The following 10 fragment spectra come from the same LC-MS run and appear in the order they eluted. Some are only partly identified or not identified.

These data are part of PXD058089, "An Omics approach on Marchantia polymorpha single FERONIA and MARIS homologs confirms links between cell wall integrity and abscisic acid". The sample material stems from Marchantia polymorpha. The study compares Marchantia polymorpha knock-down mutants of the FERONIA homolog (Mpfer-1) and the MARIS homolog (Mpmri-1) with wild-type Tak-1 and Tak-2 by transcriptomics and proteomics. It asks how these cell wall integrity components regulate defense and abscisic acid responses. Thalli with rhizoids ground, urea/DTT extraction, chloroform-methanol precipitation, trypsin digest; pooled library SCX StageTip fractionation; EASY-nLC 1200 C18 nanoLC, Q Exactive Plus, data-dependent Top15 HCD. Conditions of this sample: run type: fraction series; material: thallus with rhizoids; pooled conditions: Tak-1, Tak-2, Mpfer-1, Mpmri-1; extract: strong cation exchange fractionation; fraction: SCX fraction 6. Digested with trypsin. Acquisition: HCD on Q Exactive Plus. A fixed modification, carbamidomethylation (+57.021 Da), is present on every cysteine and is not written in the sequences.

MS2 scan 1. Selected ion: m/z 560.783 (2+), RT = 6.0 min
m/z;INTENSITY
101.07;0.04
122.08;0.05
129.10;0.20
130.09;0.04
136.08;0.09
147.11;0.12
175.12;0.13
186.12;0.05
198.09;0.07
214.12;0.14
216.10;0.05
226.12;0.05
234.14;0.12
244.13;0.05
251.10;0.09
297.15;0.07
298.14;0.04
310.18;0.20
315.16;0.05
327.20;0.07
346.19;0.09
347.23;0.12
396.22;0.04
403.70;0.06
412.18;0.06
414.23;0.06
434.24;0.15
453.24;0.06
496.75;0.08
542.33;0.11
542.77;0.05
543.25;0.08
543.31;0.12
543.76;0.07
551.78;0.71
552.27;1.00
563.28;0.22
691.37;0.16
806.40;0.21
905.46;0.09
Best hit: QSVDKESATR
Posterior probability: 0.99
Peak labels: 175.12 -> y1; 434.24 -> y4; 563.28 -> y5; 691.37 -> y6; 346.19 -> y6++; 806.40 -> y7; 403.70 -> y7++; 905.46 -> y8; 453.24 -> y8++; 496.75 -> y9++; 216.10 -> b2; 315.16 -> b3; 198.09 -> b2-H2O; 297.15 -> b3-H2O; 298.14 -> b3-NH3; 412.18 -> b4-H2O; 101.07 -> a1; 551.78 -> prec-H2O++; 552.27 -> prec-NH3++; 244.13 -> int DK

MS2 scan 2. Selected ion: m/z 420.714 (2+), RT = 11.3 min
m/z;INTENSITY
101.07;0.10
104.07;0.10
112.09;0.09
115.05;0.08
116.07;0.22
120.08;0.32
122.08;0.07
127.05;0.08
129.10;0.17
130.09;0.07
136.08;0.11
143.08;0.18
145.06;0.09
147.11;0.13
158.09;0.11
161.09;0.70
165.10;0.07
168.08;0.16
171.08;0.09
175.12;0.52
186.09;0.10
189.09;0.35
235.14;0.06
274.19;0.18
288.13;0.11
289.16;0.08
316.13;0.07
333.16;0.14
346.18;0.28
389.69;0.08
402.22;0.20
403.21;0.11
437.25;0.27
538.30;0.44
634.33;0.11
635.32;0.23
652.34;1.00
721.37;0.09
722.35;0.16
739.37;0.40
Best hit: TSNTYVR
Posterior probability: 0.99
Peak labels: 175.12 -> y1; 274.19 -> y2; 437.25 -> y3; 538.30 -> y4; 652.34 -> y5; 739.37 -> y6; 189.09 -> b2; 158.09 -> y1-NH3; 634.33 -> y5-H2O; 635.32 -> y5-NH3; 721.37 -> y6-H2O; 722.35 -> y6-NH3; 171.08 -> b2-H2O; 161.09 -> a2; 112.09 -> imm R-NH3; 136.08 -> imm Y

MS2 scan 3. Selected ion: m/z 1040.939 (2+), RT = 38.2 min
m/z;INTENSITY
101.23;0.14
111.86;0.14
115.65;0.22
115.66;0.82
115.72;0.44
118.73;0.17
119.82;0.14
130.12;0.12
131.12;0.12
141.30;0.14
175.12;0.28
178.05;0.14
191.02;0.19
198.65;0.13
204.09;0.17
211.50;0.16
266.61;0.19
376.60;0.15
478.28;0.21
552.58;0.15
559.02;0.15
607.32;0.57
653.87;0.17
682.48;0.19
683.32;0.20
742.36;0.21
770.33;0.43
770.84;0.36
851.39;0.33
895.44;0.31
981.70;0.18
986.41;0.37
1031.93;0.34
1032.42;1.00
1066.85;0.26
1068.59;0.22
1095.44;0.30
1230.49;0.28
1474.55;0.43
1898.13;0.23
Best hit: RAEQQEEDEDEDEGFVR
Posterior probability: 0.90
Peak labels: 175.12 -> y1; 478.28 -> y4; 607.32 -> y5; 851.39 -> y7; 1095.44 -> y9; 742.36 -> b6; 986.41 -> b8; 1230.49 -> b10; 1474.55 -> b12; 1031.93 -> prec-H2O++; 1032.42 -> prec-NH3++

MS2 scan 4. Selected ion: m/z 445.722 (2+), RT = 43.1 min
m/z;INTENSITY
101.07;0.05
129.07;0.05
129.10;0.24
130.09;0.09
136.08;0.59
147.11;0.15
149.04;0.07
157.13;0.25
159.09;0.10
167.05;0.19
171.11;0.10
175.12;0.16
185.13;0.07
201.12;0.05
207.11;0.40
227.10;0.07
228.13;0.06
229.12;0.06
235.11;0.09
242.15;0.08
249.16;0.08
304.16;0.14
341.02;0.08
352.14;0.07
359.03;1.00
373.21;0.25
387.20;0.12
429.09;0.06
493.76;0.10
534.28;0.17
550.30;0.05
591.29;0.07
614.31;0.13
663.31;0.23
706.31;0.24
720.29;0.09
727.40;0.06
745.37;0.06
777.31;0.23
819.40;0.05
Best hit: AGVEFPDR
Posterior probability: 0.90
Peak labels: 175.12 -> y1; 387.20 -> y3; 663.31 -> y5; 819.40 -> y7; 129.07 -> b2; 228.13 -> b3; 101.07 -> a2

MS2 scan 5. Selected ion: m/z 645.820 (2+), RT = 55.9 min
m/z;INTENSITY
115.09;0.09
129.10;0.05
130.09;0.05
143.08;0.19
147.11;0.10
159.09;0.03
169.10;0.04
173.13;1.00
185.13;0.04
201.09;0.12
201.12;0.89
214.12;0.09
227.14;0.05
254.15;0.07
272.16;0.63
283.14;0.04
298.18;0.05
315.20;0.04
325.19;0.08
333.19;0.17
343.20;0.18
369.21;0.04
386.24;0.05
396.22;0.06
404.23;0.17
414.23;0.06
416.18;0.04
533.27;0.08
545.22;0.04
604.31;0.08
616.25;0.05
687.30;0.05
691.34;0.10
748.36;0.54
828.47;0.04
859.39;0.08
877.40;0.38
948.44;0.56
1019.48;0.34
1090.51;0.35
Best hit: SLAAAEGSAEAWK
Posterior probability: 0.99
Peak labels: 147.11 -> y1; 333.19 -> y2; 404.23 -> y3; 533.27 -> y4; 604.31 -> y5; 691.34 -> y6; 748.36 -> y7; 877.40 -> y8; 948.44 -> y9; 1019.48 -> y10; 1090.51 -> y11; 201.12 -> b2; 272.16 -> b3; 343.20 -> b4; 414.23 -> b5; 129.10 -> y1-H2O; 130.09 -> y1-NH3; 859.39 -> y8-H2O; 254.15 -> b3-H2O; 325.19 -> b4-H2O; 396.22 -> b5-H2O; 173.13 -> a2; 315.20 -> a4; 386.24 -> a5; 115.09 -> int AA-CO; 143.08 -> int AA; 185.13 -> int LA; 201.09 -> int AE; 214.12 -> int AAA; 159.09 -> imm W

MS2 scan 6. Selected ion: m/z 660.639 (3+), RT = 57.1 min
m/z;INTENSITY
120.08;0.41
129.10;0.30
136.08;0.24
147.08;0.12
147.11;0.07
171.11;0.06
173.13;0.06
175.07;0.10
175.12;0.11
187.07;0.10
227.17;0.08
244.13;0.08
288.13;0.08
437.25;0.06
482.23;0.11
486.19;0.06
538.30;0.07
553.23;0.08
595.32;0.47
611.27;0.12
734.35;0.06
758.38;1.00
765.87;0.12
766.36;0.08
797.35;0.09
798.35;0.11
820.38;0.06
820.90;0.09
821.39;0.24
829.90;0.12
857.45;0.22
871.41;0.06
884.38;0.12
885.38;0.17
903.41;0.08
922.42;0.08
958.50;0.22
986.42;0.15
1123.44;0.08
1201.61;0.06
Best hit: SSM(ox)QDDVDKTVYGTYVR
Posterior probability: 0.99
Peak labels: 175.12 -> y1; 437.25 -> y3; 538.30 -> y4; 595.32 -> y5; 758.38 -> y6; 857.45 -> y7; 958.50 -> y8; 1201.61 -> y10; 765.87 -> y13++; 829.90 -> y14++; 175.07 -> b2; 820.90 -> y14-H2O++; 821.39 -> y14-NH3++; 553.23 -> b10-H2O++; 147.08 -> a2; 244.13 -> int DK; 136.08 -> imm Y

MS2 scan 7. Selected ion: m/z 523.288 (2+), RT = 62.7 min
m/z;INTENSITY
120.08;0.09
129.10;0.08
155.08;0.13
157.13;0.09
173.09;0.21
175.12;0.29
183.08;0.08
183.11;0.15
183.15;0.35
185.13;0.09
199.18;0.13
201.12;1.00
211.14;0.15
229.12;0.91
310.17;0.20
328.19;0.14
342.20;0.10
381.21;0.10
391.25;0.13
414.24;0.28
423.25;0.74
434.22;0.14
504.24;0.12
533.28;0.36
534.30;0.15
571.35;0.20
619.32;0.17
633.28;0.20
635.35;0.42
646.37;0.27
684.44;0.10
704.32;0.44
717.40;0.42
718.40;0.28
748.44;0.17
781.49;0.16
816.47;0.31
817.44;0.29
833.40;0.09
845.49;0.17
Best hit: VEVVMIEAR
Posterior probability: 0.75
Other possibilities: EAPLTM(ox)LVR, 0.15
Another sequence also explains some of the peaks.
Peak labels (top candidate): 175.12 -> y1; 619.32 -> y5; 229.12 -> b2; 328.19 -> b3; 310.17 -> b3-H2O; 201.12 -> a2
Looks chimeric with: EVVAIVMQR, 2+, precursor 522.80. Ions: 434.22 -> y3; 533.28 -> y4; 646.37 -> y5; 717.40 -> y6; 816.47 -> y7

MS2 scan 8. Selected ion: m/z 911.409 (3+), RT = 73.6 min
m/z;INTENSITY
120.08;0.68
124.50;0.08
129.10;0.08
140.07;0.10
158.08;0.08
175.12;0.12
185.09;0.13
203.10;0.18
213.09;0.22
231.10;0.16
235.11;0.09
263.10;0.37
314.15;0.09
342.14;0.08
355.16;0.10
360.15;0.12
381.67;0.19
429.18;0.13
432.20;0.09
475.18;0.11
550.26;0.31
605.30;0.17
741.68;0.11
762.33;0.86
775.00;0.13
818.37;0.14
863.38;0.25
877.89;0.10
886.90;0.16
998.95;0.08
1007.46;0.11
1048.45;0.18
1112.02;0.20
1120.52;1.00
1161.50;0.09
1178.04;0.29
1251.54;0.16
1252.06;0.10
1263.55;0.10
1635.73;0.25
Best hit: ETFDPEQIHPFQSQGQTPDGSSGSR
Posterior probability: 0.99
Peak labels: 175.12 -> y1; 550.26 -> y6; 762.33 -> y8; 381.67 -> y8++; 863.38 -> y9; 432.20 -> y9++; 1048.45 -> y11; 1263.55 -> y13; 1635.73 -> y16; 818.37 -> y16++; 886.90 -> y17++; 1007.46 -> y19++; 1178.04 -> y22++; 231.10 -> b2; 877.89 -> y17-H2O++; 998.95 -> y19-NH3++; 1112.02 -> y21-NH3++; 213.09 -> b2-H2O; 360.15 -> b3-H2O; 475.18 -> b4-H2O; 203.10 -> a2; 235.11 -> int FD-CO; 263.10 -> int FD; 314.15 -> int QGQ; 355.16 -> int PEQ; 605.30 -> int PEQIH; 120.08 -> imm F

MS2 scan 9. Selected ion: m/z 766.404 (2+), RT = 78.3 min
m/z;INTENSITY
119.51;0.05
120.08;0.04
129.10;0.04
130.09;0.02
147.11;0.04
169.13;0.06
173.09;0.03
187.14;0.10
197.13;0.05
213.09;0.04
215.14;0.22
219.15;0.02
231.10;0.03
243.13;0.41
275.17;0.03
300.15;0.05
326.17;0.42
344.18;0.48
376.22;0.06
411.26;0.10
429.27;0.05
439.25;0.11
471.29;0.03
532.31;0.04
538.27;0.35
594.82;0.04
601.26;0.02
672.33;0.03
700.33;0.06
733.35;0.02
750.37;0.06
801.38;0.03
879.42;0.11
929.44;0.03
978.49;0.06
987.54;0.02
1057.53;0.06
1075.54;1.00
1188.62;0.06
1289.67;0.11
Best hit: TAVSWTVNMAPVAGK
Posterior probability: 0.90
Peak labels: 147.11 -> y1; 275.17 -> y3; 471.29 -> y5; 987.54 -> y10; 173.09 -> b2; 129.10 -> y1-H2O; 130.09 -> y1-NH3

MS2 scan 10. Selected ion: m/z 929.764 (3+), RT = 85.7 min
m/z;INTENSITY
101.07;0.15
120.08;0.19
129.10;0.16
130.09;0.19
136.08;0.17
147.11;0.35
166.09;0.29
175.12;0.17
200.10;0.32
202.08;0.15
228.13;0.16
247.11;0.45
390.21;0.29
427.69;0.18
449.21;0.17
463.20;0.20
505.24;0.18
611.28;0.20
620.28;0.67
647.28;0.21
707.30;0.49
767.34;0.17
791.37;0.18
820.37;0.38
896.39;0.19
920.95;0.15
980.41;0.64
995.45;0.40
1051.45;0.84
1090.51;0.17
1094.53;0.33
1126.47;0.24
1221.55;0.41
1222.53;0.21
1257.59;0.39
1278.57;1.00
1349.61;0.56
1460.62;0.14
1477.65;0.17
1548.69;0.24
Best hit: VM(ox)TTSFNGASNIAQAGGLACLSDDGWK
Posterior probability: 0.99
Peak labels: 147.11 -> y1; 390.21 -> y3; 505.24 -> y4; 707.30 -> y6; 820.37 -> y7; 980.41 -> y8; 1051.45 -> y9; 1221.55 -> y11; 611.28 -> y11++; 1278.57 -> y12; 1349.61 -> y13; 1477.65 -> y14; 1548.69 -> y15; 247.11 -> b2; 449.21 -> b4; 1126.47 -> b11; 129.10 -> y1-H2O; 130.09 -> y1-NH3; 1460.62 -> y14-NH3; 1222.53 -> b12-NH3; 200.10 -> int AQ; 202.08 -> int SN; 228.13 -> int NI; 101.07 -> imm Q; 120.08 -> imm F